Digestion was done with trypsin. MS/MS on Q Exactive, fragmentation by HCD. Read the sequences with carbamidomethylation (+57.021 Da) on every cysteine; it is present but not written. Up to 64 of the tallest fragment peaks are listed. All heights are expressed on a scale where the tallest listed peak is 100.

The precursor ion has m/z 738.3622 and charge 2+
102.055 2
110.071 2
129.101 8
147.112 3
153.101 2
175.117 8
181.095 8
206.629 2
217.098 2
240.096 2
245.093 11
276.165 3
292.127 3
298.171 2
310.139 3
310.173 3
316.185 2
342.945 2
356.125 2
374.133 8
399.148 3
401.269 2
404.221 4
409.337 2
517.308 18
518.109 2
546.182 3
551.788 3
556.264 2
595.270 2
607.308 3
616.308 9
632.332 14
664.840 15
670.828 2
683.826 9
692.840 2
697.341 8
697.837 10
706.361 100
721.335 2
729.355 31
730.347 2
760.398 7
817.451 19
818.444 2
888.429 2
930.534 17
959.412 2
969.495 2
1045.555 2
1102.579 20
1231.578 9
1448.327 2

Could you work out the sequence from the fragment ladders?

The precursor sits at m/z 738.3622 with charge 2+, so the neutral mass is 1474.710 Da.

y series | from C-terminus | start H2O + H+ (19.018):
y1 175.117: +156.099 = R
y2 276.165: +101.048 = T
y3 404.221: +128.056 = Q
y4 517.308: +113.087 = L/I
y5 632.332: +115.024 = D
y7 817.451: +185.119 = a mass that would fit G + K
y8 930.534: +113.083 = L/I
y9 1045.555: +115.021 = D
y10 1102.579: +57.024 = G
Step from the last y ion to MH+: 373.14 = a gap (residues unknown)

b series read N-terminus first; origin at a proton (1.007):
b2 245.093: +244.086 = a mass that would fit D + E, or M(+15.99) + P
b3 374.133: +129.040 = E
b5 546.182: +172.049 = a mass that would fit D + G
b(n) 959.412: +413.230 = a gap (residues unknown)

Together the steps give (244.086 Da)EGDL(185.119 Da)DLQTR, with each open stretch written as its mass. L stands for leucine or isoleucine, which have the same mass.

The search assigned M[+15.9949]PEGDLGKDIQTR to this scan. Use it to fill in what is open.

244.086: M[+15.9949]P, 244.088 by calculation
185.119: GK, 185.116 by calculation
The peptide's calculated mass is 1474.709 Da.

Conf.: 99%
Ion assignments:
175.117  y1
276.165  y2
404.221  y3
517.308  y4
632.332  y5
817.451  y7
930.534  y8
1045.555  y9
1102.579  y10
551.788  y10++
616.308  y11++
664.840  y12++
245.093  b2
374.133  b3
546.182  b5
959.412  b9
607.308  y11-H2O++
181.095  b2-CH4SO
310.139  b3-CH4SO
356.125  b3-H2O
595.270  b6-CH4SO
217.098  a2
706.361  precursor-CH4SO++
729.355  precursor-H2O++
399.148  int. PEGD
102.055  immonium E